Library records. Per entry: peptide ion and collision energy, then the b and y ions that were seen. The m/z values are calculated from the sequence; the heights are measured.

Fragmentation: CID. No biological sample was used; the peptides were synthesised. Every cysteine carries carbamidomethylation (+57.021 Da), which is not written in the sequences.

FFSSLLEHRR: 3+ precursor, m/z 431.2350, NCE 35
166.114 1 y2++
175.119 2 y1+
234.643 1 y3++
295.144 50 b2+
299.164 1 y4++
331.220 1 y2+
382.176 5 b3+
412.248 5 y6++
455.764 1 y7++
468.279 2 y3+
481.243 1 b8++
499.281 100 y8++
559.293 2 b9++
572.815 45 y9++
582.292 1 b5+
597.322 1 y4+
695.376 1 b6+
710.406 1 y5+
823.490 1 y6+
824.419 1 b7+
910.522 1 y7+
961.478 1 b8+

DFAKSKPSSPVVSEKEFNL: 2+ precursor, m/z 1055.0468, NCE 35
334.140 4 b3+
393.213 1 y3+
462.235 7 b4+
522.256 1 y4+
523.269 1 b10++
549.267 18 b5+
581.311 1 y10++
622.338 2 b12++
650.351 15 y5+
665.854 1 b13++
668.343 1 y12++
677.362 23 b6+
730.375 3 b14++
774.414 3 b7+
779.393 8 y6+
794.422 9 b15++
824.433 6 y15++
858.944 29 b16++
861.446 7 b8+
866.425 34 y7+
888.481 18 y16++
923.999 21 y17++
932.478 58 b17++
948.479 21 b9+
965.494 15 y8+
989.499 81 b18++
997.533 100 y18++
1064.562 1 y9+
1144.600 21 b11+
1161.615 22 y10+
1243.668 39 b12+
1248.647 8 y11+
1330.700 8 b13+
1335.679 5 y12+
1432.732 87 y13+
1459.743 14 b14+
1560.827 11 y14+
1587.838 5 b15+
1647.859 16 y15+
1716.880 2 b16+
1775.954 1 y16+
1846.991 1 y17+
1863.949 1 b17+

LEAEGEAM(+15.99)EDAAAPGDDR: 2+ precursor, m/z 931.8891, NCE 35
290.146 6 y2+
314.171 1 b3+
405.173 1 y3+
443.214 1 b4+
444.196 1 y9++
462.194 1 y4+
500.235 1 b5+
559.247 100 y5+
582.235 1 y11++
629.278 2 b6+
630.284 36 y6+
682.275 1 y13++
700.315 2 b7+
701.321 10 y7+
710.786 1 y14++
772.358 6 y8+
775.307 3 y15++
810.826 8 y16++
847.350 2 b8+
875.347 1 y17++
887.385 6 y9+
976.393 3 b9+
1016.428 4 y10+
1091.420 4 b10+
1162.457 6 b11+
1163.463 8 y11+
1233.494 21 b12+
1234.500 17 y12+
1304.531 63 b13+
1363.543 1 y13+
1401.584 1 b14+
1420.564 5 y14+
1458.605 1 b15+
1549.607 1 y15+
1573.632 2 b16+
1620.644 1 y16+
1688.659 1 b17+

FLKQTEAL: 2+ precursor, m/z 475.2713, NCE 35
203.139 25 y2+
261.160 31 b2+
309.684 1 b5++
332.182 3 y3+
345.195 1 y6++
374.205 9 b6++
389.255 4 b3+
401.737 3 y7++
409.724 74 b7++
433.229 3 y4+
517.313 4 b4+
561.288 7 y5+
618.361 9 b5+
689.383 100 y6+
747.404 51 b6+
802.467 5 y7+
818.441 57 b7+

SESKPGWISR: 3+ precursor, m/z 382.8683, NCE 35
175.119 1 y1+
188.121 1 y3++
217.082 13 b2+
262.151 3 y2+
265.134 1 b5++
281.161 1 y4++
293.645 1 b6++
304.114 1 b3+
358.198 2 y6++
375.235 2 y3+
386.685 1 b7++
422.245 1 y7++
432.209 1 b4+
443.227 1 b8++
465.761 100 y8++
486.743 1 b9++
529.262 1 b5+
530.283 2 y9++
561.314 1 y4+
586.283 1 b6+
618.336 1 y5+
715.389 6 y6+
772.362 1 b7+
843.484 1 y7+

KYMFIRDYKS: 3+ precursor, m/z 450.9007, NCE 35
199.108 1 y3++
234.145 1 y2+
256.621 1 y4++
292.166 11 b2+
342.183 1 b5++
391.214 1 y6++
397.208 30 y3+
420.233 2 b6++
423.206 3 b3+
464.748 4 y7++
477.747 43 b7++
512.235 1 y4+
530.268 28 y8++
559.279 20 b8++
570.274 2 b4+
611.800 100 y9++
623.326 28 b9++
668.336 1 y5+
683.359 1 b5+
781.420 1 y6+
928.489 2 y7+
954.487 3 b7+
1059.529 1 y8+
1117.550 3 b8+

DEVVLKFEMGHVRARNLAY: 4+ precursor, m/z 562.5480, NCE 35
182.081 12 y1+
245.077 100 b2+
253.118 2 y2+
288.500 1 y7+++
321.523 1 y8+++
342.700 1 b6++
344.145 38 b3+
354.195 1 y6++
366.202 1 y3+
367.209 2 y9+++
386.216 1 y10+++
416.234 2 b7++
429.213 1 b11+++
432.246 2 y7++
443.214 13 b4+
472.910 5 y12+++
480.245 3 y4+
481.780 5 y8++
514.270 2 b13+++
521.933 8 y13+++
546.276 10 b9++
550.310 9 y9++
578.820 24 y10++
627.997 1 b16+++
643.316 3 b11++
644.341 45 y11++
665.691 2 b17+++
684.393 3 b6+
689.370 23 b18+++
707.383 2 y6+
708.862 29 y12++
711.386 12 y18+++
782.396 84 y13++
806.419 1 b14++
831.461 2 b7+
846.444 17 y14++
863.485 1 y7+
884.470 1 b15++
902.986 8 y15++
941.491 1 b16++
952.520 1 y16++
960.504 5 b8+
962.553 1 y8+
1091.544 1 b9+
1148.566 1 b10+
1285.625 1 b11+